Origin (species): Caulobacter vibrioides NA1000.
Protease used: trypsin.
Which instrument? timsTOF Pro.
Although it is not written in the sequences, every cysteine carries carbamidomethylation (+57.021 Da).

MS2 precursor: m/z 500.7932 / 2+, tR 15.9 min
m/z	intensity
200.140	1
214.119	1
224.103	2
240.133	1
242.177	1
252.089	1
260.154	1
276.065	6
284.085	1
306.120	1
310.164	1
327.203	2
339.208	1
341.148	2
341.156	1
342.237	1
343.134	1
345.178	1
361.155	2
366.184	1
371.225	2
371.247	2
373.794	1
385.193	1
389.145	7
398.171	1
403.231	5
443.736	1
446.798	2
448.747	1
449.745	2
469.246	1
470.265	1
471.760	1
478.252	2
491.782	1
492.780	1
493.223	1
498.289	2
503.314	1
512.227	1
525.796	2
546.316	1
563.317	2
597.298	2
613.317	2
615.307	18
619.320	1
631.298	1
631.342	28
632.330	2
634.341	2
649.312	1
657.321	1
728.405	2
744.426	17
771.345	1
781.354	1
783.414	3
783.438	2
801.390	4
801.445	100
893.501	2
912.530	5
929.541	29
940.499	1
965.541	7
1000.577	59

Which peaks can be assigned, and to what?
403.231 = y3 +VER | 631.342 = y5 +EV | 744.426 = y6 +I | 801.445 = y7 +G | 929.541 = y8 +K | 200.140 = b2 +AK | 783.438 = y7-H2O | 240.133 = b3-NH3 | 1000.577 = prec

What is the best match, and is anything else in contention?
AKGIEVVER
Match confidence: 98%